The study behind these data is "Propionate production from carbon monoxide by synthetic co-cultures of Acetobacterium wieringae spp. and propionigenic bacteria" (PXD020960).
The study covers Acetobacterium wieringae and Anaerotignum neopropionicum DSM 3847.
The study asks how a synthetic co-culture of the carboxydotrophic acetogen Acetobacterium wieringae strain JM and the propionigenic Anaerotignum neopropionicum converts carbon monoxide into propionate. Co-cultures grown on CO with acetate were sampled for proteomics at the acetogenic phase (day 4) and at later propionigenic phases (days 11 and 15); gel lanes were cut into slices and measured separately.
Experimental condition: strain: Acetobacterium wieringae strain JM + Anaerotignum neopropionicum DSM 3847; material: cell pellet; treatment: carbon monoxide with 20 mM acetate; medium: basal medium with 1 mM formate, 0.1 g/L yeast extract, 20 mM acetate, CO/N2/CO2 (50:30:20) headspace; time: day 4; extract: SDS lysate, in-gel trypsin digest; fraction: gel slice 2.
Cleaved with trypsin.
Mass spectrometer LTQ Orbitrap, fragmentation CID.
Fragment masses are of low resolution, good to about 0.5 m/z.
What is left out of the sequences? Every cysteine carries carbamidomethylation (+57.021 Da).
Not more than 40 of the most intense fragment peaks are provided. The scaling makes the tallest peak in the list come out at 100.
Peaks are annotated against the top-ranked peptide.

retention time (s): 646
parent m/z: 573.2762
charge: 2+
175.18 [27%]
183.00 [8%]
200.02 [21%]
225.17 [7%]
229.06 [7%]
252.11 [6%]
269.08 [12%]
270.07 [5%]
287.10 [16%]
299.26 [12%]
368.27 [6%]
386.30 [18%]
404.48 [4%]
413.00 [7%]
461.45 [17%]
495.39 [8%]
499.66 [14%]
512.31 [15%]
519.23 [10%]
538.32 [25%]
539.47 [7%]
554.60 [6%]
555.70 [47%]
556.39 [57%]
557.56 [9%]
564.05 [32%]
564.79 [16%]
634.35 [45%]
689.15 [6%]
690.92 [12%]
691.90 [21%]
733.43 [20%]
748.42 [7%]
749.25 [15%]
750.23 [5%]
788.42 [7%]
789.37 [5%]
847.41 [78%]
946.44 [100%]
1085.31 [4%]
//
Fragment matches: 183.00 is b2-NH3, 200.02 is b2, 299.26 is b3, 386.30 is y4-H2O, 512.31 is b5, 519.23 is y5, 564.05 is p-H2O++, 634.35 is y6, 733.43 is y7, 847.41 is y8, 946.44 is y9
Plausible peptides:
* AQVNVDDGAEK (prob. 0.99)
Precursor mass error: +1.6 ppm; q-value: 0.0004